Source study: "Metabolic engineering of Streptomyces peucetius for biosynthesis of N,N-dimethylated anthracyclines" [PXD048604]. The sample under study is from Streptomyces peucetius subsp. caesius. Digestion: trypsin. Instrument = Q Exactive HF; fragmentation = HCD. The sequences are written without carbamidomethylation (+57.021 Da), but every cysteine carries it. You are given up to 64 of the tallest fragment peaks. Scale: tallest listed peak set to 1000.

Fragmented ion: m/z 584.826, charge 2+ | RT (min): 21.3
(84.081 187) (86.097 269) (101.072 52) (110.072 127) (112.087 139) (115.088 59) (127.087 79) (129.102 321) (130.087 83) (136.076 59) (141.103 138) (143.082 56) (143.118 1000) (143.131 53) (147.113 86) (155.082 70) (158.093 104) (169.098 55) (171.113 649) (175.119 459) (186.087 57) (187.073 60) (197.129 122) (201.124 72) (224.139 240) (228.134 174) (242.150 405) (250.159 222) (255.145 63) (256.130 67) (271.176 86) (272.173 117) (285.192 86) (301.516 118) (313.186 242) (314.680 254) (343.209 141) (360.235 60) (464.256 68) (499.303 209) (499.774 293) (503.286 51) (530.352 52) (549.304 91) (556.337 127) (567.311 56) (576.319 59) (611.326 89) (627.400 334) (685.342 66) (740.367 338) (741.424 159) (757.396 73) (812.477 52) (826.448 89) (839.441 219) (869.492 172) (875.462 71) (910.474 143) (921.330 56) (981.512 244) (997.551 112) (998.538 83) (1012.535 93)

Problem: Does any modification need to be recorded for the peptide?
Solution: No reportable modification.

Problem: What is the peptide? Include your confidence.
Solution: AVAAVEERAPR (very strong)

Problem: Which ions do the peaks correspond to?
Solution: a2 = 143.118, b2 = 171.113, y1 = 175.119, b3 = 242.150, y6-NH3 = 740.367, y9^2 = 499.774, y5^2 = 314.680, y9-NH3 = 981.512, b4 = 313.186, b3-H2O = 224.139, y7-NH3 = 839.441, y4 = 499.303, y8-NH3 = 910.474, y3 = 343.209, imm. R-NH3 = 112.087, internal AP-CO = 141.103, y2 = 272.173, y1-NH3 = 158.093, y10^2 = 549.304, b8 = 826.448, y5-NH3 = 611.326, a4 = 285.192, y9 = 998.538, y6 = 757.396, y8^2 = 464.256, y2-NH3 = 255.145, p-NH3^2 = 576.319, internal AA-CO = 115.088, internal AA = 143.082, internal AP = 169.098

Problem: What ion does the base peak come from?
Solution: The peak at m/z 143.118 belongs to a2, i.e. the first 2 residues (AV), charge 1+, minus CO.